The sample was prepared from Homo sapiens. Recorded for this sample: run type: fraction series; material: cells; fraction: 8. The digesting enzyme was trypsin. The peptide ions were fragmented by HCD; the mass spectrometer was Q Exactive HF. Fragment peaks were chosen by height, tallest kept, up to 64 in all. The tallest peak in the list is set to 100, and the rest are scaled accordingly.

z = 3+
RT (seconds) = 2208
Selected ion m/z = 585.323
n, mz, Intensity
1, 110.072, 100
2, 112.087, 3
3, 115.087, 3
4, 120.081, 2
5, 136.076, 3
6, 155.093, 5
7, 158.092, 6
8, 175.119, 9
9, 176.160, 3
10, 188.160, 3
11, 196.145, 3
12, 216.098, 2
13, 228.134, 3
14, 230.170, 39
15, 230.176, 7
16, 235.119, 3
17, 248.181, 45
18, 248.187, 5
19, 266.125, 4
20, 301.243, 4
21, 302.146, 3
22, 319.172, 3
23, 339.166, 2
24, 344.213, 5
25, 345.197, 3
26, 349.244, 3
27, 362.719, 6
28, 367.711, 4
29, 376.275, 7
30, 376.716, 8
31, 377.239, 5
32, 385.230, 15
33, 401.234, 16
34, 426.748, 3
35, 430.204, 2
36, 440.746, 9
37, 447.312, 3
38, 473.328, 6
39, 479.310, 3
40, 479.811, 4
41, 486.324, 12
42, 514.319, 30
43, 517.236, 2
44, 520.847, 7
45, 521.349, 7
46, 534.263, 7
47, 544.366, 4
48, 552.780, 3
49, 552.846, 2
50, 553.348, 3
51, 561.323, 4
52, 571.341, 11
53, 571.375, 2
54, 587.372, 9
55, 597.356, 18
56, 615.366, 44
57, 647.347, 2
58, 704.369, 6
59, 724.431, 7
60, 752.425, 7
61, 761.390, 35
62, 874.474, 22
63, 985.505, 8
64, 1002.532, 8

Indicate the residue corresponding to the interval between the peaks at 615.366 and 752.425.
Gap 137.059: histidine (H), residue mass 137.059.

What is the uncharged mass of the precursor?
M = (m/z − 1.00728) × 3 = 1752.947 Da.

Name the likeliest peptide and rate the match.
[+229.1629]-NGLTHQLGGLSQGSR
Probability correct: 99%

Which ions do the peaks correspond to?
- 175.12: y1
- 319.17: y3
- 534.26: y5
- 647.35: y6
- 704.37: y7
- 761.39: y8
- 874.47: y9
- 1002.53: y10
- 344.21: b1
- 401.23: b2
- 514.32: b3
- 615.37: b4
- 752.43: b5
- 376.72: b5^2
- 440.75: b6^2
- 158.09: y1-NH3
- 302.15: y3-NH3
- 430.20: y4-NH3
- 517.24: y5-NH3
- 985.51: y10-NH3
- 597.36: b4-H2O
- 367.71: b5-H2O^2
- 486.32: a3
- 587.37: a4
- 724.43: a5
- 216.10: SQ internal
- 228.13: LGG internal
- 266.13: HQ internal
- 110.07: immonium H
- 112.09: immonium R-NH3
- 230.17: tag ion

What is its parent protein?
NF-kappa-B-activating protein (NKAP, Q8N5F7), residues 54 to 68.

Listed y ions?
y1, y3, y5, y6, y7, y8, y9 and y10.